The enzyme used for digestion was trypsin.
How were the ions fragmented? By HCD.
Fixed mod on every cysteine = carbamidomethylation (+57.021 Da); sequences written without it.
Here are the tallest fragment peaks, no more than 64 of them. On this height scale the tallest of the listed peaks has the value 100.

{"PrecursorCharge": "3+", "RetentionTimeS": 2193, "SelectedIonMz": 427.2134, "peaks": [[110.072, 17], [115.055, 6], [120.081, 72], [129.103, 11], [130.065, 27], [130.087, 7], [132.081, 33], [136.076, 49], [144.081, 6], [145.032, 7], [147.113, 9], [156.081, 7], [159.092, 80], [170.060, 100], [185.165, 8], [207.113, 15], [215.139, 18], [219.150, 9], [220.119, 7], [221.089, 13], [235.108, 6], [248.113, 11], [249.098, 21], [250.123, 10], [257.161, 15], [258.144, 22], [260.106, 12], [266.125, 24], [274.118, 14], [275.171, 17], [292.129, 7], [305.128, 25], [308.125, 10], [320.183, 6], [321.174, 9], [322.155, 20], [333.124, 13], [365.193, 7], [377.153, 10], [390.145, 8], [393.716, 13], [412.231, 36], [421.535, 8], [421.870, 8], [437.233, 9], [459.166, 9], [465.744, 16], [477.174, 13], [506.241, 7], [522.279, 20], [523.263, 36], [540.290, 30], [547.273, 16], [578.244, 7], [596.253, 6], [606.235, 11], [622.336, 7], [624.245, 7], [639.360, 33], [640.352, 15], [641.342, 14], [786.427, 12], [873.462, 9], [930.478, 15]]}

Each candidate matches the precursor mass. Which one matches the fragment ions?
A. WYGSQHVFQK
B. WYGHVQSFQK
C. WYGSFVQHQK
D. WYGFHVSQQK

Result: C, WYGSFVQHQK.

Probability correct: 0.99
Explained peaks:
| m/z | ion |
|---|---|
| 110.072 | immonium H |
| 120.081 | immonium F |
| 129.103 | y1-H2O |
| 130.087 | y1-NH3 |
| 136.076 | immonium Y |
| 147.113 | y1 |
| 159.092 | immonium W |
| 207.113 | internal-SF-CO |
| 235.108 | internal-SF |
| 257.161 | y2-H2O |
| 258.144 | y2-NH3 |
| 266.125 | internal-QH |
| 274.118 | internal-GSF-H2O |
| 275.171 | y2 |
| 292.129 | internal-GSF |
| 308.125 | internal-YGS |
| 320.183 | y5 2+ |
| 322.155 | a2 |
| 365.193 | internal-VQH |
| 393.716 | y6 2+ |
| 412.231 | y3 |
| 421.535 | precursor-NH3 3+ |
| 421.870 | precursor-NH3 3+ isotope |
| 437.233 | y7 2+ |
| 465.744 | y8 2+ |
| 522.279 | y4-H2O |
| 523.263 | y4-NH3 |
| 540.290 | y4 |
| 547.273 | y9 2+ |
| 622.336 | y5-NH3 |
| 639.360 | y5 |
| 786.427 | y6 |
| 873.462 | y7 |
| 930.478 | y8 |